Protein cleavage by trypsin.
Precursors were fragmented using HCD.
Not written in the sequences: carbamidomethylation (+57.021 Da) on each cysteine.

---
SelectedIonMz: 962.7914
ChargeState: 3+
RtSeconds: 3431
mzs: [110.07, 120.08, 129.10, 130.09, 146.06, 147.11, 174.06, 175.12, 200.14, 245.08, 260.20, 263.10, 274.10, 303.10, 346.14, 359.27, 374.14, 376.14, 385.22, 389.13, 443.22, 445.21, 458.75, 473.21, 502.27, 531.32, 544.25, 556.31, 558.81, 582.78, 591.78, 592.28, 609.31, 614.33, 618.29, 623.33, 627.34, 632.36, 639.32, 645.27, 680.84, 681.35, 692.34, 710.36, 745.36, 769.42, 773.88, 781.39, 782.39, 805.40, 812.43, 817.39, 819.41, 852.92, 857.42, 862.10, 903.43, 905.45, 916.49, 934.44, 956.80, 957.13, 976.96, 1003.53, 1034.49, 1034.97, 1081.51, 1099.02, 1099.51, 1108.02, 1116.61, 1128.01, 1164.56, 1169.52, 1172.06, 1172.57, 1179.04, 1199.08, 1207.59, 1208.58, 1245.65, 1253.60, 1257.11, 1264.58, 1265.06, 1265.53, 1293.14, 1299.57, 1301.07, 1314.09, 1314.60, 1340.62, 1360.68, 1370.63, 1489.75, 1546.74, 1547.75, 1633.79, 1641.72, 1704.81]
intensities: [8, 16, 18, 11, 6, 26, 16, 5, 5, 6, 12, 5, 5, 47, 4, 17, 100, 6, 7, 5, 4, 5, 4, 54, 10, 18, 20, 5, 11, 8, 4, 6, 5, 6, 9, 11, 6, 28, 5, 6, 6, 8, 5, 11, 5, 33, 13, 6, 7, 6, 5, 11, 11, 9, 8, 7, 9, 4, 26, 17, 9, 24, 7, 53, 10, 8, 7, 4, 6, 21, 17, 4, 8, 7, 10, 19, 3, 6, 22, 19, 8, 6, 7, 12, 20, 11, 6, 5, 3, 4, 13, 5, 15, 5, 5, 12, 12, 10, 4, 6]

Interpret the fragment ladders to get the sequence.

The neutral mass of the precursor (m/z 962.7914, 3+) is 2885.352 Da.

y ions: C-terminus first, starting mass water plus a proton (19.018):
y1 147.11: +128.09 = K
y2 260.20: +113.09 = L/I
y3 359.27: +99.07 = V
y5 531.32: +172.05 = maybe D + G; order not shown
y6 632.36: +101.04 = T
y7 769.42: +137.06 = H
y8 916.49: +147.07 = F
y9 1003.53: +87.04 = S
y10 1116.61: +113.08 = L/I
y11 1245.65: +129.04 = E
y12 1360.68: +115.03 = D
y(n) 1546.74: +186.06 = maybe W, or A + D, or E + G; order not shown
y(n) 1633.79: +87.05 = S
y(n) 1704.81: +71.02 = A
Interval from the last y ion to the full peptide (MH+): 1181.55 = residues not identified by this step

With a proton (1.007) as the starting point, the b ladder from the N-terminus reads:
b1 174.06: +173.05 = M with the terminal +42.01
b2 303.10: +129.04 = E
b3 374.14: +71.04 = A
b4 473.21: +99.07 = V
b5 544.25: +71.04 = A
b7 819.41: +275.16 = maybe F + K; order not shown
b8 934.44: +115.03 = D
b9 1081.51: +147.07 = F
b11 1253.60: +172.09 = maybe A + T; order not shown
b12 1340.62: +87.02 = S
b(n) 1641.72: +301.10 = maybe D + W; order not shown

Between the cleavages of b 1081.51 and y 1704.81, by the precursor mass: 101.05 = T

Together the steps give [Acetyl]-MEAVA[275.16]DFTAS[186.06]DELSFHT[172.05]VLK, with each open stretch written as its mass. L = Leu or Ile.

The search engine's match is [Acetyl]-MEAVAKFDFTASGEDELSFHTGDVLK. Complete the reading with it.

The gap of 275.16 is KF, calculated 275.163.
The gap of 186.06 is GE, calculated 186.064.
The gap of 172.05 is GD, calculated 172.048.
Whole peptide: calculated 2885.343 Da, measured 2885.352.

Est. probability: 99%
Explained peaks:
147.11,y1+
260.20,y2+
359.27,y3+
531.32,y5+
632.36,y6+
769.42,y7+
385.22,y7++
916.49,y8+
458.75,y8++
1003.53,y9+
502.27,y9++
1116.61,y10+
558.81,y10++
1245.65,y11+
623.33,y11++
1360.68,y12+
680.84,y12++
745.36,y13++
1546.74,y14+
773.88,y14++
1633.79,y15+
817.39,y15++
1704.81,y16+
852.92,y16++
903.43,y17++
1034.49,y19++
1108.02,y20++
1172.06,y21++
1207.59,y22++
1257.11,y23++
862.10,y24+++
174.06,b1+
303.10,b2+
374.14,b3+
473.21,b4+
544.25,b5+
819.41,b7+
934.44,b8+
1081.51,b9+
591.78,b10++
1253.60,b11+
1340.62,b12+
1641.72,b15+
1128.01,b20++
1314.09,b24++
1370.63,b25++
129.10,y1-H2O+
130.09,y1-NH3+
614.33,y11-H2O++
1099.02,y20-H2O++
1099.51,y20-NH3++
1199.08,y22-NH3++
582.78,b10-H2O++
618.29,b11-H2O++
1169.52,b21-H2O++
146.06,a1+
346.14,a3+
445.21,a4+
957.13,parent-NH3+++
200.14,int(AK)
245.08,int(ED)
263.10,int(FD)
274.10,int(SGE)
389.13,int(SGED)
110.07,Imm-H
120.08,Imm-F
592.28,b10++ isotope
681.35,y12++ isotope
1172.57,y21++ isotope
1547.75,y14+ isotope